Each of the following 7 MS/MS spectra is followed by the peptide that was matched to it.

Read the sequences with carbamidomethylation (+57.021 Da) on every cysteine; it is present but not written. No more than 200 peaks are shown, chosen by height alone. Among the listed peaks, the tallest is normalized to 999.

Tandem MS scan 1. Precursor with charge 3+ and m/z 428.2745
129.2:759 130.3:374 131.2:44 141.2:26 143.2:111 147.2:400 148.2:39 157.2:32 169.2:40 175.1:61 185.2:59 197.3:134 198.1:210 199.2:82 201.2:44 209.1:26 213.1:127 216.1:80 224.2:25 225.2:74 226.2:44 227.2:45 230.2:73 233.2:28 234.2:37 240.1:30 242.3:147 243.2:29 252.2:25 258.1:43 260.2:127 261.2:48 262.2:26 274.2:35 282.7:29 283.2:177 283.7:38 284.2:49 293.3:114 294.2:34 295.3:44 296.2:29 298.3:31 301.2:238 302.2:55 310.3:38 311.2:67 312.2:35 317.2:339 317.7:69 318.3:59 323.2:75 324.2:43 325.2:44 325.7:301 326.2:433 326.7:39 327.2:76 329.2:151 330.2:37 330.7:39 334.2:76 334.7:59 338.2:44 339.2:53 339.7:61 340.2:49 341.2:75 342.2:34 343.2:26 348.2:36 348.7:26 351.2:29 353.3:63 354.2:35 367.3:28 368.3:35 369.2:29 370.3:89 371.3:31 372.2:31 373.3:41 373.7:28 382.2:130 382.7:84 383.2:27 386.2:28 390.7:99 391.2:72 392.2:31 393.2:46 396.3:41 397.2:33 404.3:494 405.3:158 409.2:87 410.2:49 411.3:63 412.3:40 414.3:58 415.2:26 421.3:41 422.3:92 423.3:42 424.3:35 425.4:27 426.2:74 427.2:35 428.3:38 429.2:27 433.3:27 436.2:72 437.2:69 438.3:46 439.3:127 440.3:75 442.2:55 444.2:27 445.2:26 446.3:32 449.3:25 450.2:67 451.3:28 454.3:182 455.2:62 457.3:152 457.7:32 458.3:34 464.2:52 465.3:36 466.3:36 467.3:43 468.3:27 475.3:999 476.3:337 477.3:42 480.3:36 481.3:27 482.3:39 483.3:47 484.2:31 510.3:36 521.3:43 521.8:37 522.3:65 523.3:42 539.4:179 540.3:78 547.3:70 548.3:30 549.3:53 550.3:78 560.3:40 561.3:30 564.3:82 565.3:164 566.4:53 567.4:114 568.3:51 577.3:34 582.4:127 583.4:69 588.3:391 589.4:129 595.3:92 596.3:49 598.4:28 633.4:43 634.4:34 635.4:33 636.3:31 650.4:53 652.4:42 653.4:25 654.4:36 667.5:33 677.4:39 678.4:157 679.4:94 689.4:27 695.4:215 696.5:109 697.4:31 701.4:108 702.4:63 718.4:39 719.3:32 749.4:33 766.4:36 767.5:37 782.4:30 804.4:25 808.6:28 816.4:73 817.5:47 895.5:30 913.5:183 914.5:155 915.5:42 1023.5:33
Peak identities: 475.3 [y5+], 129.2 [y1-H2O+], 404.3 [y4+], 147.2 [y1+], 588.3 [y6+], 317.2 [y3+], 476.3 [y5+ isotope], 695.4 [b6+], 913.5 [y9+], 565.3 [b5-NH3+], 405.3 [y4+ isotope], 678.4 [b6-NH3+], 457.3 [y9++ or y5-H2O+], 242.3 [b2+ or y2-H2O+], 589.4 [y6+ isotope], 582.4 [b5+], 260.2 [y2+], 696.5 [b6+ isotope], 701.4 [y7+], 422.3 [p-H2O+++], 370.3 [b3+], 409.2 [y8++], 564.3 [b5-H2O+], 816.4 [y8+], 702.4 [y7+ isotope], 566.4 [b5-NH3+ isotope], 817.5 [y8+ isotope], 371.3 [b3+ isotope], 808.6 [b7+]
Match: KLKPDLIASGIK 99%
Mods: none | Calculated mass: 1281.8020 Da | Error: -0.3 ppm | Matched intensity: 38%

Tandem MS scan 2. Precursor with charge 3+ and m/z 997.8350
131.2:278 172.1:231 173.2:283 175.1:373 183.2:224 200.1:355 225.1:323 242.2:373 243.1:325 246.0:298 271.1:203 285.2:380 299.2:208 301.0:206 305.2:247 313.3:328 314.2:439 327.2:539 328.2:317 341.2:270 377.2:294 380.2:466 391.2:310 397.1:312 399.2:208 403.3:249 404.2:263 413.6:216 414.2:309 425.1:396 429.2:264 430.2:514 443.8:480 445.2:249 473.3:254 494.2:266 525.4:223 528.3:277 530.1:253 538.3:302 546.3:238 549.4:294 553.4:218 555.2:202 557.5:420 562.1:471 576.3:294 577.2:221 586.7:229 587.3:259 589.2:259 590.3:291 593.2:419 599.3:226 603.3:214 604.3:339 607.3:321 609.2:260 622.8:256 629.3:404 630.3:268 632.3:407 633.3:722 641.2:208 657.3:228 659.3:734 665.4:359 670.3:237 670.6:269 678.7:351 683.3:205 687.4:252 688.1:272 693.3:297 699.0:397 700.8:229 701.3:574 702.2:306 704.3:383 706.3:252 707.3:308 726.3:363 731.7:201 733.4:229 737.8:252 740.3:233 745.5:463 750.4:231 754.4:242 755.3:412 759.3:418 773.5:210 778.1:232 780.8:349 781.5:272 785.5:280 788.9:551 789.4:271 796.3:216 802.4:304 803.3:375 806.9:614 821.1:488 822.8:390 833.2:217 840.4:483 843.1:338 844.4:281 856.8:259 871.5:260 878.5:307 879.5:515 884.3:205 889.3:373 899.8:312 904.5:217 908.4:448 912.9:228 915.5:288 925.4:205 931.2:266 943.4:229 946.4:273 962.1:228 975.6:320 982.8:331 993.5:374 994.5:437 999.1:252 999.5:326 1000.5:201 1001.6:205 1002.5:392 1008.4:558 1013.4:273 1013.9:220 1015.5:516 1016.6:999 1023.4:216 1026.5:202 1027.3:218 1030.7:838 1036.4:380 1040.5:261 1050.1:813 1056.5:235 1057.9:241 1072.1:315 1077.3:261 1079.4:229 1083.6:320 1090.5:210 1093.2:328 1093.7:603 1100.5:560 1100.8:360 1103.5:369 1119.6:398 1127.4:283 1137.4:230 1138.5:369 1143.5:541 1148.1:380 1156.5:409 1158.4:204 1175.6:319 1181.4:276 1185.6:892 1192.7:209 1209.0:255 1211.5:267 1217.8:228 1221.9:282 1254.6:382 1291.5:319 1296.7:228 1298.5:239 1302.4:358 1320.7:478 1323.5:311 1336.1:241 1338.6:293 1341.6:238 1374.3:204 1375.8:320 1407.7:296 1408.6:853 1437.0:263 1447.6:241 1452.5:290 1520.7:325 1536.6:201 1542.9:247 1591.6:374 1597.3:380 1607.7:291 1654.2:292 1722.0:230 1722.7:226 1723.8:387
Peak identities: 1143.5 [b11+], 1015.5 [b10+], 1320.7 [y11+], 1119.6 [y19++], 1254.6 [y22++], 285.2 [a3+], 993.5 [b19++], 175.1 [y1+], 242.2 [b2+], 313.3 [b3+], 1375.8 [y25++], 878.5 [y7+], 1407.7 [y12+], 1607.7 [y14+], 403.3 [y3+], 754.4 [b8+], 683.3 [b7+], 555.2 [b6+], 1536.6 [y13+]
Match: LQAGNAQAFNQKIAESEGQQTFNILDR 90%
Mods: none | Calculated mass: 2990.4846 Da | Error: -0.5 ppm | Matched intensity: 10%

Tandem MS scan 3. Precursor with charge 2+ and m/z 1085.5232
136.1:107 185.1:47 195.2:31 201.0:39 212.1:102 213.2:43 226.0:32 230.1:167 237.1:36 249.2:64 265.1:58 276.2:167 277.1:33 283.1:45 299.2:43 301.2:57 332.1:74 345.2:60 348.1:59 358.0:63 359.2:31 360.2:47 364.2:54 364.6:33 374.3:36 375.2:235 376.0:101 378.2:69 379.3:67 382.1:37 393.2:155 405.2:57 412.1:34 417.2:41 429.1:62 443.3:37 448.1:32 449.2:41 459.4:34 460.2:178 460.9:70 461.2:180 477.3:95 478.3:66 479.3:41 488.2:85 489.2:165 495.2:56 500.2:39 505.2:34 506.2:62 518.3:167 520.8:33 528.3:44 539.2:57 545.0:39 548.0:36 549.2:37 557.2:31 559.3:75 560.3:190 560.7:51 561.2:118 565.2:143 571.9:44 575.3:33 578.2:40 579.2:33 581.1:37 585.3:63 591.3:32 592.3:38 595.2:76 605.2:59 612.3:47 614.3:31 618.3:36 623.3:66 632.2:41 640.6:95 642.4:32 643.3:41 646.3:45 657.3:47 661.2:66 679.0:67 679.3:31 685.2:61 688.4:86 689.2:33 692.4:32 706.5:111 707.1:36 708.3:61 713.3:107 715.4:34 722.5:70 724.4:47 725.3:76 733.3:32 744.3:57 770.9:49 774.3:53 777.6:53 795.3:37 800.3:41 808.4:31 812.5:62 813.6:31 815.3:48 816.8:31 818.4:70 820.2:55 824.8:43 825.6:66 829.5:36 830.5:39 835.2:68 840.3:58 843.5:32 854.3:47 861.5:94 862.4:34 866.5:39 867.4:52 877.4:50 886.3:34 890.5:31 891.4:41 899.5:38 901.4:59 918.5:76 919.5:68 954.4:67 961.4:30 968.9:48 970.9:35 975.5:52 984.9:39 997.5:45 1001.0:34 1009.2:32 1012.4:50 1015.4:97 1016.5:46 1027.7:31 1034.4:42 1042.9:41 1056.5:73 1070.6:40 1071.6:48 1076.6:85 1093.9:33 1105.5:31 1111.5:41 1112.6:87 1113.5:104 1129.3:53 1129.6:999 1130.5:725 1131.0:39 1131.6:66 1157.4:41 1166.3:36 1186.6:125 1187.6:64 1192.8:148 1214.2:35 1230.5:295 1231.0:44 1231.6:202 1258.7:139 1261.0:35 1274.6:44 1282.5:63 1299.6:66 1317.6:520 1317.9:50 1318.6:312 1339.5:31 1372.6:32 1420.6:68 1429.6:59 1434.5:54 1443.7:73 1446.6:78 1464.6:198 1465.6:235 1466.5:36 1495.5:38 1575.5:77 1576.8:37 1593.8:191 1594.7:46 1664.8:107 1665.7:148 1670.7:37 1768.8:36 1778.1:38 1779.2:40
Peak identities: 1129.6 [y10+], 1130.5 [y10+ isotope], 1317.6 [y12+], 1230.5 [y11+], 375.2 [b3-H2O+], 1464.6 [y13+], 1593.8 [y14+], 560.3 [b5-NH3+], 276.2 [y2+], 518.3 [y4+], 230.1 [b2+], 489.2 [b4-NH3+], 393.2 [b3+], 565.2 [y10++], 706.5 [b6+], 1664.8 [y15+], 136.1 [imm. Y], 212.1 [b2-H2O+], 1015.4 [y9-NH3+], 861.5 [y7+], 1112.6 [y10-NH3+], 688.4 [b6-H2O+], 488.2 [b4-H2O+], 1076.6 [p-H2O++], 918.5 [y8+], 559.3 [b5-H2O+], 1299.6 [y12-H2O+], 506.2 [b4+], 901.4 [y8-NH3+], 405.2 [y3+], 1016.5 [y9-NH3+ isotope], 1594.7 [y14+ isotope], 646.3 [y5+], 862.4 [y7+ isotope]
Match: QTYIAEFSTPNGSQQIETR 99%
Mods: none | Calculated mass: 2169.0338 Da | Error: -0.9 ppm | Matched intensity: 39%

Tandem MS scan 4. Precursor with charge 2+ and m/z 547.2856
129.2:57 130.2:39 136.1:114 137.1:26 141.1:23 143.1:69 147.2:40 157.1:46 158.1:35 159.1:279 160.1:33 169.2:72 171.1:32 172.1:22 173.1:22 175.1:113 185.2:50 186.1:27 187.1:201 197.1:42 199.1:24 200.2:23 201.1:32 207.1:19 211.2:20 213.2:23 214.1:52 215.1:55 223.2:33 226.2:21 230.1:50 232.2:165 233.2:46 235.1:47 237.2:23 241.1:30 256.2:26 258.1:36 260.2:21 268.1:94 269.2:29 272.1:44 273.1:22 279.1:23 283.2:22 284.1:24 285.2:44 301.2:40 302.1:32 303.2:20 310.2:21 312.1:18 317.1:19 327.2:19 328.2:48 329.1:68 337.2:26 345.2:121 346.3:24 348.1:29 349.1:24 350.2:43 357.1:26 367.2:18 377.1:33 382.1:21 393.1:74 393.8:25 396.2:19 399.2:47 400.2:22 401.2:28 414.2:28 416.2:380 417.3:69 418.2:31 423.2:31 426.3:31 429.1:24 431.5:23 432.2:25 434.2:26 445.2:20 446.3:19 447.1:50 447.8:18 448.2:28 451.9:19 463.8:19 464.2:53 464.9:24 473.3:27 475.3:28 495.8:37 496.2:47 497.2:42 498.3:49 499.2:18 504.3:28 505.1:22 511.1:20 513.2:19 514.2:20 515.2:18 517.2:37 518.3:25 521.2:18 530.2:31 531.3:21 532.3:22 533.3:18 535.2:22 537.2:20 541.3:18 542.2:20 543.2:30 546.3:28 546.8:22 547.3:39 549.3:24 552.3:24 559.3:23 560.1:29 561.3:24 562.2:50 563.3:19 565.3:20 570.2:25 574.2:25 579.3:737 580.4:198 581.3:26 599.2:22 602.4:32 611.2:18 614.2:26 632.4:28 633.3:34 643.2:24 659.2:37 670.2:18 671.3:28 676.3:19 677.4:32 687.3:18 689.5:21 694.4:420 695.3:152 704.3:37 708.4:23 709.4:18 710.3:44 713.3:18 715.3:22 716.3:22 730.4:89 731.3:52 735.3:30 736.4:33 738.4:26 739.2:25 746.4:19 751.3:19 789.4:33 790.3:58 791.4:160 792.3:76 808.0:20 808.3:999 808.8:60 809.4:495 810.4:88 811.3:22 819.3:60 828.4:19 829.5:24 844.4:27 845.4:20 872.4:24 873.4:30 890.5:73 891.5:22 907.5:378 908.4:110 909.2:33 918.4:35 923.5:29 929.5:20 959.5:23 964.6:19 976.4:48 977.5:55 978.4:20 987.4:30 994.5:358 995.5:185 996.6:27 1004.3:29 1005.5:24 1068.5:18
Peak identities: 808.3 [y7+], 579.3 [y5+], 694.4 [y6+], 416.2 [y4+], 907.5 [y8+], 994.5 [y9+], 159.1 [a2+], 187.1 [b2+], 580.4 [y5+ isotope], 995.5 [y9+ isotope], 232.2 [y2+], 791.4 [y7-NH3+], 695.3 [y6+ isotope], 345.2 [y3+], 136.1 [imm. Y], 175.1 [y1+], 908.4 [y8+ isotope], 268.1 [b3-H2O+], 792.3 [y7-NH3+ isotope], 417.3 [y4+ isotope], 790.3 [y7-H2O+], 976.4 [y9-H2O+], 258.1 [a3+], 844.4 [b8-H2O+]
Match: VSVNDYALGR 99%
Mods: none | Calculated mass: 1092.5564 Da | Error: +0.3 ppm | Matched intensity: 49%

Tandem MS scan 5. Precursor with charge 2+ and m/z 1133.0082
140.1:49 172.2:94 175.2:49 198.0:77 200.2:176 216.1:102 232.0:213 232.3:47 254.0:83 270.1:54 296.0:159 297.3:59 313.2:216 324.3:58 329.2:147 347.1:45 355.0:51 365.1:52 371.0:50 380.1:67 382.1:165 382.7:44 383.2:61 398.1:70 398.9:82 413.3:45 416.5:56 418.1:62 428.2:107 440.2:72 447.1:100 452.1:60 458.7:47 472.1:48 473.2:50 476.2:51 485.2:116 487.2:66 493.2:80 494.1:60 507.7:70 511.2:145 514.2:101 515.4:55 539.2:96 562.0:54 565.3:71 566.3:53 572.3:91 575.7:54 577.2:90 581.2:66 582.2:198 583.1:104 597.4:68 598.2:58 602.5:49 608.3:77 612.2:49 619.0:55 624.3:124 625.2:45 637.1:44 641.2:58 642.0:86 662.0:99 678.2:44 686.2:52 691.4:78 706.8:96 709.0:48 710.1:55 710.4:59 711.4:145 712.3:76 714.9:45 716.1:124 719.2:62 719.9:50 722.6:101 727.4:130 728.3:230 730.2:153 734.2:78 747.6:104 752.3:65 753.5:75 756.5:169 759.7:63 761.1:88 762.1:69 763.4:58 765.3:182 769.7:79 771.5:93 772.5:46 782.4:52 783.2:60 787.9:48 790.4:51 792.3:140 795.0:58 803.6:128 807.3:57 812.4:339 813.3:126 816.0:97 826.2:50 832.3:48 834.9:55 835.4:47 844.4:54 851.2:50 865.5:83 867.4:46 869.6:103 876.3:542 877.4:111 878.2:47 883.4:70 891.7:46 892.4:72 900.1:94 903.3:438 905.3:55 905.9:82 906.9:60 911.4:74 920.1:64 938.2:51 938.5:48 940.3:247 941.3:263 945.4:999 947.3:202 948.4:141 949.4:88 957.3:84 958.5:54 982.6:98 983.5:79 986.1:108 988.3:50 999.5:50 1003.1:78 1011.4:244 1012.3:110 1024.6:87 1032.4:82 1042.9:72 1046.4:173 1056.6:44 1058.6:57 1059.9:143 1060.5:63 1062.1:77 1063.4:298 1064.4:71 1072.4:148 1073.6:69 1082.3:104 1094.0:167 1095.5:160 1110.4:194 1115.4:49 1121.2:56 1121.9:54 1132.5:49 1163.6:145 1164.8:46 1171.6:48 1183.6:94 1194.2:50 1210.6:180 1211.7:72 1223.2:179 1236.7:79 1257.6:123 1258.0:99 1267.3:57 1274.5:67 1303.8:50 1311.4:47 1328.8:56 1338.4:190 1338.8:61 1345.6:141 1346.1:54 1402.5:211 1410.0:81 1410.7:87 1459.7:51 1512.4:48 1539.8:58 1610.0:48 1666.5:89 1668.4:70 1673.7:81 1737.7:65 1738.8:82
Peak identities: 940.3 [y8+], 1011.4 [y9+], 728.3 [b7+], 313.2 [b3+], 232.0 [y2+], 582.2 [b6-NH3+], 1110.4 [y10+], 1338.4 [y12+], 200.2 [b2+], 382.1 [b4-H2O+], 296.0 [b3-NH3+], 329.2 [y3-H2O+], 511.2 [b5-NH3+], 1012.3 [y9+ isotope], 172.2 [a2+], 771.5 [a8+], 1666.5 [y16+], 1738.8 [y17+ isotope], 581.2 [b6-H2O+], 1737.7 [y17+], 710.4 [b7-H2O+], 641.2 [y5+], 782.4 [b8-NH3+], 476.2 [y4-H2O+], 826.2 [y7-NH3+], 175.2 [y1+], 347.1 [y3+]
Match: QALSQAEAGADIVAPSDM(+15.99)M(+15.99)DGR 99%
Mods: oxidation on M18 and oxidation on M19 | Calculated mass: 2264.0049 Da | Error: -1.4 ppm | Matched intensity: 18%

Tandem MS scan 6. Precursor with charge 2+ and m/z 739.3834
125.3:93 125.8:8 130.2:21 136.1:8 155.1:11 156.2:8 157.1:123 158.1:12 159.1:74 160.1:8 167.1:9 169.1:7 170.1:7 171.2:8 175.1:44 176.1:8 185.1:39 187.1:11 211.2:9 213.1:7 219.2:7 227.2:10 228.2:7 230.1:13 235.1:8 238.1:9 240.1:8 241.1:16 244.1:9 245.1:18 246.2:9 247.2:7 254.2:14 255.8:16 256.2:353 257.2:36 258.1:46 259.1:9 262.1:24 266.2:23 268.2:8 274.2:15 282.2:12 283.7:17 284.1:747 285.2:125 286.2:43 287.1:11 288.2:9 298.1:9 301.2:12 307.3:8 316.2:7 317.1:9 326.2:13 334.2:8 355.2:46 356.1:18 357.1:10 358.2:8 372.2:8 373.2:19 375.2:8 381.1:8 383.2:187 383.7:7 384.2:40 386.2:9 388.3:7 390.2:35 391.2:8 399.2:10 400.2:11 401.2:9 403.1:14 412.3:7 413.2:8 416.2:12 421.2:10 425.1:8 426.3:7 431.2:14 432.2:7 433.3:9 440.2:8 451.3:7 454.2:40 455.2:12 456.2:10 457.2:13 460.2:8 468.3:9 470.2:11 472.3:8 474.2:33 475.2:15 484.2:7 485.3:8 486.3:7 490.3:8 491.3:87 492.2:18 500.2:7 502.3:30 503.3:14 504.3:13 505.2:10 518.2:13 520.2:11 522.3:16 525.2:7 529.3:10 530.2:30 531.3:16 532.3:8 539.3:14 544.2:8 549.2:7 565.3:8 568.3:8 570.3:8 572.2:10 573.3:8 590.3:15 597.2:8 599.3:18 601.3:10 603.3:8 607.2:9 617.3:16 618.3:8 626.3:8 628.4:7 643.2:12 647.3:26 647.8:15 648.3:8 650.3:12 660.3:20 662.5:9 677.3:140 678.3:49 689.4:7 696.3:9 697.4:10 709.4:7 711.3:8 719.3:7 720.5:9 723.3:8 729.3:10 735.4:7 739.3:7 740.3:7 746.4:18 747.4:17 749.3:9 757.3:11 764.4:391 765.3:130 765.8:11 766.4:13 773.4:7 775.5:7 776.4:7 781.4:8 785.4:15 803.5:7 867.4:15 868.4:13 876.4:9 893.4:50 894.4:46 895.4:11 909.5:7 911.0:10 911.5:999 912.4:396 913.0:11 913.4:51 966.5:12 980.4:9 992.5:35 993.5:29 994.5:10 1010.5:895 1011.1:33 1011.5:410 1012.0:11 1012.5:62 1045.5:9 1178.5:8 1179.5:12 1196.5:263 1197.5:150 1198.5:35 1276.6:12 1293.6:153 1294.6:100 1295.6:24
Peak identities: 911.5 [y7+], 1010.5 [y8+], 912.4 [y7+ isotope], 764.4 [y6+], 1196.5 [y9+], 1293.6 [y10+], 1197.5 [y9+ isotope], 677.3 [y5+], 765.3 [y6+ isotope], 157.1 [a2+ or y1-H2O+], 1294.6 [y10+ isotope], 491.3 [y4+], 159.1 [imm. W], 893.4 [y7-H2O+], 678.3 [y5+ isotope], 175.1 [y1+], 185.1 [b2+], 390.2 [y3+], 992.5 [y8-H2O+], 474.2 [y4-NH3+], 647.3 [y10++], 262.1 [y2+], 660.3 [y5-NH3+], 492.2 [y4+ isotope], 391.2 [y3+ isotope]
Match: AIPWVFSWTQSR 99%
Mods: none | Calculated mass: 1476.7514 Da | Error: +0.6 ppm | Matched intensity: 51%

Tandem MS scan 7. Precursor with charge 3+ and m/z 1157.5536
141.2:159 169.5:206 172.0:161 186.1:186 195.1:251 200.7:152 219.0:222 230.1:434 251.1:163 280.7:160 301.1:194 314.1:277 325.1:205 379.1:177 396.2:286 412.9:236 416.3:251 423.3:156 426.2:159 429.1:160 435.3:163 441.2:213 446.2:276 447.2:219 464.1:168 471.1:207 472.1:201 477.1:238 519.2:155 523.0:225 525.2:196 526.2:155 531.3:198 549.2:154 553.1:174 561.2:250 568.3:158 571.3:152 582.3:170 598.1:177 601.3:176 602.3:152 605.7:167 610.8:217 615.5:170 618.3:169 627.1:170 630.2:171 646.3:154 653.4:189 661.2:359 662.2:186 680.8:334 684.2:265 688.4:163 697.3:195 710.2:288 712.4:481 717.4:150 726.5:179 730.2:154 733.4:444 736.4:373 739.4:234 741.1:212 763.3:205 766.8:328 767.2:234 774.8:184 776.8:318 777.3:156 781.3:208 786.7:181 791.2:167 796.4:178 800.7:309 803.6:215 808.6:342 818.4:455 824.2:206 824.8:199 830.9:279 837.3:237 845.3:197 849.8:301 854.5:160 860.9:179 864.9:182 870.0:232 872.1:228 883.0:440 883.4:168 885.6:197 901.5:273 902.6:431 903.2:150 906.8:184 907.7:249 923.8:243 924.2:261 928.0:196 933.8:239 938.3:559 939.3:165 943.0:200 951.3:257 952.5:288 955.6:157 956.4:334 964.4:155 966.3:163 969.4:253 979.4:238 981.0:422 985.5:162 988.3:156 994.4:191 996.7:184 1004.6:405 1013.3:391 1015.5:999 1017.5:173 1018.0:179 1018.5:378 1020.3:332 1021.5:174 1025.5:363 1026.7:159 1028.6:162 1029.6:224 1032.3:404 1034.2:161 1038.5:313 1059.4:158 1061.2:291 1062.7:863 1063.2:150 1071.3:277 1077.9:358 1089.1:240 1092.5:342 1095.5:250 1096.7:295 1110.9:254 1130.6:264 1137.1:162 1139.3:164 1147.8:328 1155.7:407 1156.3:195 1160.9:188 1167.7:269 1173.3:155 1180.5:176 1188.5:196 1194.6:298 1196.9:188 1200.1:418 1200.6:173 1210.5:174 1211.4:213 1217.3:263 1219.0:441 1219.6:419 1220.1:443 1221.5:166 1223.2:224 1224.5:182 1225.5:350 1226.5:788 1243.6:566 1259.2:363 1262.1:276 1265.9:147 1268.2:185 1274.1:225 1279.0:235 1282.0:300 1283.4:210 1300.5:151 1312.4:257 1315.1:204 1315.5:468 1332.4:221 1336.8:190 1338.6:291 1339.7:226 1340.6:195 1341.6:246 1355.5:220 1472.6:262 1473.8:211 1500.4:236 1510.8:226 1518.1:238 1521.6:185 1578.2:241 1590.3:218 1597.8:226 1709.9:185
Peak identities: 938.3 [y17++], 712.4 [b13++], 1219.0 [y22++], 230.1 [b2+], 661.2 [b7+], 1225.5 [y11+], 1338.6 [y12+], 1339.7 [y12+ isotope], 1332.4 [y24++], 741.1 [b14++], 301.1 [b3+], 662.2 [b7+ isotope], 423.3 [y3+]
Match: TQATDSGFVQPYKGDPFVGHLSTPISDSDFTR 90%
Mods: none | Calculated mass: 3469.6426 Da | Error: -1.1 ppm | Matched intensity: 8%

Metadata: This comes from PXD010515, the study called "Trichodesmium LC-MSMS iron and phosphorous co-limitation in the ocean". The sample is from Trichodesmium erythraeum IMS101. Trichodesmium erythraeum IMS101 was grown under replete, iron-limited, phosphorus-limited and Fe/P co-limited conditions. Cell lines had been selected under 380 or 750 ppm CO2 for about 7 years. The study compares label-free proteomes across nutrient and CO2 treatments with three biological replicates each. Recorded for this sample: strain: IMS101. Enzyme used for proteolysis: trypsin. Measurements were performed with Orbitrap Fusion as the instrument. Fragment masses are of low resolution, good to about 0.5 m/z.